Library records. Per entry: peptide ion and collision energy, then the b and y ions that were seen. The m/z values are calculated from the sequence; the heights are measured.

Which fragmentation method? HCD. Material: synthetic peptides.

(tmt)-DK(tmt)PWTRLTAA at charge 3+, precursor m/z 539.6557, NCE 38
161.092 -> 24 (y2)
262.140 -> 6 (y3)
345.197 -> 100 (b1)
351.731 -> 70 (b2++)
400.258 -> 16 (b3++)
458.256 -> 2 (y8++)
493.297 -> 66 (b4++)
531.325 -> 9 (y5)
543.821 -> 39 (b5++)
621.872 -> 2 (b6++)
632.373 -> 11 (y6)
636.885 -> 89 (y9++)
702.455 -> 5 (b2)
728.937 -> 3 (b8++)
818.452 -> 7 (y7)
915.505 -> 40 (y8)

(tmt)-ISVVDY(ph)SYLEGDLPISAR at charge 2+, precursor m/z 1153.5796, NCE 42
175.119 -> 40 (y1)
246.156 -> 9 (y2)
333.188 -> 12 (y3)
343.254 -> 45 (b1)
430.286 -> 67 (b2)
529.355 -> 29 (b3)
543.325 -> 29 (y5)
628.423 -> 18 (b4)
656.409 -> 100 (y6)
743.450 -> 33 (b5)
828.457 -> 16 (y8)
957.500 -> 7 (y9)
1070.584 -> 6 (y10)
1073.512 -> 5 (b7)
1236.575 -> 6 (b8)

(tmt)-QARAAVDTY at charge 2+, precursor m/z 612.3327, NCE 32
182.081 -> 4 (y1)
283.129 -> 4 (y2)
328.706 -> 1 (b4++)
358.229 -> 3 (b1)
364.224 -> 2 (b5++)
413.758 -> 4 (b6++)
429.266 -> 1 (b2)
471.272 -> 100 (b7++)
521.796 -> 10 (b8++)
727.441 -> 1 (b5)
826.510 -> 2 (b6)
866.437 -> 3 (y8)
941.537 -> 4 (b7)

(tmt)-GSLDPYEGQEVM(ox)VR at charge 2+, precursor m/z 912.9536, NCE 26
602.335 -> 100 (b4)
834.414 -> 6 (y7)
991.493 -> 6 (b7)
1223.573 -> 33 (y10)

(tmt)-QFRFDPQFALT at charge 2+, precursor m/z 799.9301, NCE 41
120.066 -> 1 (y1)
233.150 -> 3 (y2)
358.229 -> 11 (b1)
462.250 -> 100 (b5++)
505.297 -> 6 (b2)
510.777 -> 3 (b6++)
574.806 -> 27 (b7++)
648.340 -> 11 (b8++)
661.398 -> 3 (b3)
683.859 -> 7 (b9++)
808.467 -> 2 (b4)
923.494 -> 35 (b5)
1020.546 -> 2 (b6)
1148.605 -> 7 (b7)
1295.673 -> 2 (b8)
1366.711 -> 1 (b9)

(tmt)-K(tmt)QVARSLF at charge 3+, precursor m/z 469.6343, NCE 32
166.086 -> 100 (y1)
294.218 -> 47 (b1++)
358.247 -> 47 (b2++)
407.781 -> 59 (b3++)
443.300 -> 47 (b4++)
593.341 -> 35 (y5)
692.409 -> 29 (y6)
820.468 -> 53 (y7)

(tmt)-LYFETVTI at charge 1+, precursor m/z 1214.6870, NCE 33
233.150 -> 3 (y2)
343.254 -> 77 (b1)
506.318 -> 84 (b2)
653.386 -> 50 (b3)
782.429 -> 100 (b4)
883.476 -> 98 (b5)
982.545 -> 43 (b6)
1083.592 -> 19 (b7)

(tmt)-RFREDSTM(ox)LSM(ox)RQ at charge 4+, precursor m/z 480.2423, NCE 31
147.076 -> 25 (y1)
269.126 -> 8 (y4++)
273.499 -> 6 (b4+++)
303.178 -> 9 (y2)
311.842 -> 75 (b5+++)
325.668 -> 4 (y5++)
340.852 -> 8 (b6+++)
374.535 -> 30 (b7+++)
423.547 -> 100 (b8+++)
450.213 -> 26 (y3)
461.241 -> 11 (b9+++)
467.259 -> 21 (b5++)
490.252 -> 8 (b10+++)
510.775 -> 6 (b6++)
537.245 -> 75 (y4)
561.299 -> 36 (b7++)
634.816 -> 53 (b8++)
650.329 -> 30 (y5)
691.358 -> 6 (b9++)
985.444 -> 4 (y8)

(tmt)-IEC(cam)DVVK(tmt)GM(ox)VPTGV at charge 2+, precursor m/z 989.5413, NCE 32
276.155 -> 8 (y3)
343.254 -> 28 (b1)
373.208 -> 70 (y4)
472.297 -> 25 (b2)
632.328 -> 4 (b3)
651.878 -> 31 (b7++)
680.389 -> 16 (b8++)
747.354 -> 43 (b4)
753.896 -> 63 (y12++)
803.441 -> 100 (b10++)
846.423 -> 18 (b5)
851.967 -> 4 (b11++)
902.491 -> 15 (b12++)
931.002 -> 13 (b13++)
945.491 -> 17 (b6)
1033.591 -> 10 (y8)
1231.728 -> 5 (y10)
1302.749 -> 5 (b7)

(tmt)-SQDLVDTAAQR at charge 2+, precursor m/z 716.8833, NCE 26
175.119 -> 29 (y1)
303.178 -> 2 (y2)
317.202 -> 11 (b1)
374.215 -> 3 (y3)
445.261 -> 11 (b2)
494.757 -> 5 (y9++)
546.299 -> 100 (y5)
560.288 -> 61 (b3)
661.326 -> 8 (y6)
673.372 -> 13 (b4)
760.395 -> 8 (y7)
772.440 -> 14 (b5)
873.479 -> 45 (y8)
887.467 -> 84 (b6)
988.515 -> 13 (b7)
1059.552 -> 9 (b8)
1116.564 -> 6 (y10)
1130.589 -> 9 (b9)
1258.648 -> 11 (b10)

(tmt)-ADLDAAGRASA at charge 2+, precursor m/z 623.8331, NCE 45
177.087 -> 17 (y2)
248.124 -> 3 (y3)
301.207 -> 21 (b1)
404.225 -> 4 (y4)
416.234 -> 67 (b2)
461.247 -> 8 (y5)
500.275 -> 6 (b8++)
529.318 -> 18 (b3)
532.284 -> 35 (y6)
579.309 -> 2 (b10++)
603.321 -> 78 (y7)
644.345 -> 100 (b4)
715.382 -> 48 (b5)
718.348 -> 6 (y8)
786.419 -> 15 (b6)
831.432 -> 23 (y9)
843.441 -> 8 (b7)
946.459 -> 7 (y10)

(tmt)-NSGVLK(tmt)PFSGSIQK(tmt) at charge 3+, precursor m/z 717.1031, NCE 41
344.213 -> 51 (b1)
376.276 -> 71 (y1)
431.245 -> 27 (b2)
488.267 -> 68 (b3)
504.334 -> 62 (y2)
529.342 -> 78 (b6++)
546.816 -> 2 (y8++)
577.869 -> 3 (b7++)
587.335 -> 100 (b4)
617.418 -> 19 (y3)
651.403 -> 13 (b8++)
694.919 -> 8 (b9++)
700.419 -> 64 (b5)
704.450 -> 15 (y4)
723.429 -> 11 (b10++)
725.445 -> 12 (y9++)
761.472 -> 28 (y5)
766.945 -> 23 (b11++)
781.987 -> 6 (y10++)
823.488 -> 5 (b12++)
831.521 -> 3 (y11++)
848.504 -> 35 (y6)
860.032 -> 3 (y12++)
887.517 -> 5 (b13++)
903.548 -> 19 (y13++)
995.572 -> 15 (y7)
1057.677 -> 13 (b6)
1092.625 -> 87 (y8)
1388.830 -> 1 (b9)
1445.852 -> 1 (b10)
1449.883 -> 3 (y9)
1532.884 -> 1 (b11)
1562.967 -> 2 (y10)

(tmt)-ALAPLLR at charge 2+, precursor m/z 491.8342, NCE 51
175.119 -> 63 (y1)
288.203 -> 6 (y2)
301.207 -> 62 (b1)
401.287 -> 1 (y3)
414.291 -> 78 (b2)
485.328 -> 100 (b3)
498.340 -> 10 (y4)
569.377 -> 4 (y5)
582.381 -> 6 (b4)
682.461 -> 2 (y6)
695.465 -> 3 (b5)

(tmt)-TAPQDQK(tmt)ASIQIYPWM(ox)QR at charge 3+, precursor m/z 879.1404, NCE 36
175.119 -> 32 (y1)
303.178 -> 12 (y2)
331.218 -> 57 (b1)
367.176 -> 7 (y5++)
402.255 -> 77 (b2)
450.213 -> 2 (y3)
499.308 -> 1 (b3)
614.359 -> 36 (b7++)
627.366 -> 9 (b4)
636.292 -> 1 (y4)
649.877 -> 29 (b8++)
669.337 -> 52 (y10++)
693.393 -> 41 (b9++)
733.345 -> 21 (y5)
742.393 -> 90 (b5)
749.935 -> 31 (b10++)
813.964 -> 100 (b11++)
870.506 -> 70 (b12++)
883.485 -> 2 (y12++)
896.408 -> 12 (y6)
947.514 -> 21 (y13++)
952.038 -> 61 (b13++)
1000.565 -> 3 (b14++)
1009.492 -> 7 (y7)
1069.057 -> 2 (y15++)
1093.604 -> 4 (b15++)
1117.583 -> 12 (y16++)
1137.551 -> 9 (y8)
1153.102 -> 3 (y17++)
1227.710 -> 3 (b7)
1231.151 -> 5 (b17++)
1250.635 -> 3 (y9)
1298.747 -> 2 (b8)
1337.667 -> 6 (y10)
1385.779 -> 2 (b9)
1408.704 -> 4 (y11)
1498.863 -> 2 (b10)
1626.922 -> 2 (b11)